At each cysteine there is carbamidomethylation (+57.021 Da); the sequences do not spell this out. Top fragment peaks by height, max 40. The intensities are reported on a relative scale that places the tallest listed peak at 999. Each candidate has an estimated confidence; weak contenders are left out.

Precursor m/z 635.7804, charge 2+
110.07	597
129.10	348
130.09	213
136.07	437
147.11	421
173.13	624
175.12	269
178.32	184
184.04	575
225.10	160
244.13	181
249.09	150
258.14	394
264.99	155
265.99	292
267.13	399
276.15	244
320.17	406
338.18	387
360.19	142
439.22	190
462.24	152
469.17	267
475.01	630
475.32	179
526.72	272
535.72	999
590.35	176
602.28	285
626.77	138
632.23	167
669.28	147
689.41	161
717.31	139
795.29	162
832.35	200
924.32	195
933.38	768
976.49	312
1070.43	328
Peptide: SIHSEDYYEK
Assignment confidence: almost certain
Mods: none | Elemental formula: C56H79N13O21 | Calculated monoisotopic mass: 1269.5513 Da | Error: -4.0 ppm | Bond coverage: 7 of 9 | Precursor neutral mass: 1269.546 Da | Residues the ladder does not order: S1-I2, S4-E5
Explained peaks:
- 147.11: y1
- 276.15: y2
- 439.22: y3
- 602.28: y4
- 717.31: y5
- 933.38: y7
- 1070.43: y8
- 535.72: y8^2
- 338.18: b3
- 669.28: b6
- 832.35: b7
- 129.10: y1-H2O
- 130.09: y1-NH3
- 258.14: y2-H2O
- 526.72: y8-H2O^2
- 320.17: b3-H2O
- 173.13: a2
- 626.77: precursor-H2O^2
- 225.10: internal-HS
- 469.17: internal-HSED
- 110.07: Imm-H
- 136.07: Imm-Y

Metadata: Sample species: Methanococcus maripaludis. Sample conditions: material: Strep-Tactin affinity-purified protein complexes. The proteins were cleaved with trypsin. MS/MS acquired on Orbitrap Fusion Lumos.